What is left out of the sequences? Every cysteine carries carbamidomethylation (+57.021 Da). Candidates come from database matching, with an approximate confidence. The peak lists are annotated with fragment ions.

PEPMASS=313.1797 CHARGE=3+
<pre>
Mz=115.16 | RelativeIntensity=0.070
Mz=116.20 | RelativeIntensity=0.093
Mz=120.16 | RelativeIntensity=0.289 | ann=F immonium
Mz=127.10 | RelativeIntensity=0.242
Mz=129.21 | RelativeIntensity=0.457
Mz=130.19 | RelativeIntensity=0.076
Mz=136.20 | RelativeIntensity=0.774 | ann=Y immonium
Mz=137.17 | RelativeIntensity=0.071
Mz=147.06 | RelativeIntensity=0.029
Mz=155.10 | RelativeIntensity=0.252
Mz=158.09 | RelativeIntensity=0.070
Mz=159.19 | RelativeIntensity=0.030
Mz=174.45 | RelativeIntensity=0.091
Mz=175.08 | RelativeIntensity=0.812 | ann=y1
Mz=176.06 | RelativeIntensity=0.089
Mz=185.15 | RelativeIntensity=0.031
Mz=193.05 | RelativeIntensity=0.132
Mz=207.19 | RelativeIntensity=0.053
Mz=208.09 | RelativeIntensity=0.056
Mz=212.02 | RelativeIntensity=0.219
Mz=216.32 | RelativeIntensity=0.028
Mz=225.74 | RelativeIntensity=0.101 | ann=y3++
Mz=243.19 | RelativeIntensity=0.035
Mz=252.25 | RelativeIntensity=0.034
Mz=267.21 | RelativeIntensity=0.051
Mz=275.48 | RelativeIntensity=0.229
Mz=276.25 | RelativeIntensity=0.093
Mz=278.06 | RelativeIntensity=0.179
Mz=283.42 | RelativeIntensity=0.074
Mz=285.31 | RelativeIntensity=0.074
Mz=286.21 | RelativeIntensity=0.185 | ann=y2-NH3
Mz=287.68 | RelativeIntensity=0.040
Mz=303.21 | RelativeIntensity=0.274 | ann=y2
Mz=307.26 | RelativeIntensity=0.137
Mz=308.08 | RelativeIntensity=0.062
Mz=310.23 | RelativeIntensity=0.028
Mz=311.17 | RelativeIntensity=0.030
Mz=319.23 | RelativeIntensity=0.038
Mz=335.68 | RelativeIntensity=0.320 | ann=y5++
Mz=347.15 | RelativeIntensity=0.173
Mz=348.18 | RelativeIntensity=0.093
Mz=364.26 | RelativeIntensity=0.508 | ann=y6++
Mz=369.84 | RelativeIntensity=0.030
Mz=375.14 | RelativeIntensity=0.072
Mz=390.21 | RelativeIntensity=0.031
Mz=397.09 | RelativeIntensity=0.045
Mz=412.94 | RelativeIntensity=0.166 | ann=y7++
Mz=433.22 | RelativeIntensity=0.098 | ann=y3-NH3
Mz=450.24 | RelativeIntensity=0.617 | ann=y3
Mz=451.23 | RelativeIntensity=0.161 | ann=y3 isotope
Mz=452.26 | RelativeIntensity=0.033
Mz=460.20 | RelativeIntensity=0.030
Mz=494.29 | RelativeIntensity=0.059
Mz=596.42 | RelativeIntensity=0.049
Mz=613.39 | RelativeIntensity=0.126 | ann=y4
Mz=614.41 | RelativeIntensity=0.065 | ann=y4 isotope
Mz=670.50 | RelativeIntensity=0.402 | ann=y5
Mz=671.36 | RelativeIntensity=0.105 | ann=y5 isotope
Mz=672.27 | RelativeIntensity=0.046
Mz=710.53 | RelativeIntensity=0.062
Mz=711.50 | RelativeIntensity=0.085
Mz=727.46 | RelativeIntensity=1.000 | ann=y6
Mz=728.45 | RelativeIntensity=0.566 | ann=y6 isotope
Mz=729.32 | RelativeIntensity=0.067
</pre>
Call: IPGGYFKR
Probability: 99%
Lower-ranked matches: none
Calculated monoisotopic mass: 936.5181 Da
Intensity explained: 62%
Bonds covered: 7 of 7
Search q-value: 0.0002
Residues whose order the peaks leave open: none

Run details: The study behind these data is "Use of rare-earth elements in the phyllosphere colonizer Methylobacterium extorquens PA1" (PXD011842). Biological source: Methylorubrum extorquens PA1. Conditions of this sample: strain: PA1; material: bacterial cells. The proteins had been digested by trypsin. Run on Orbitrap Fusion, fragmented with HCD. Expect fragment mass errors of up to 0.5 m/z.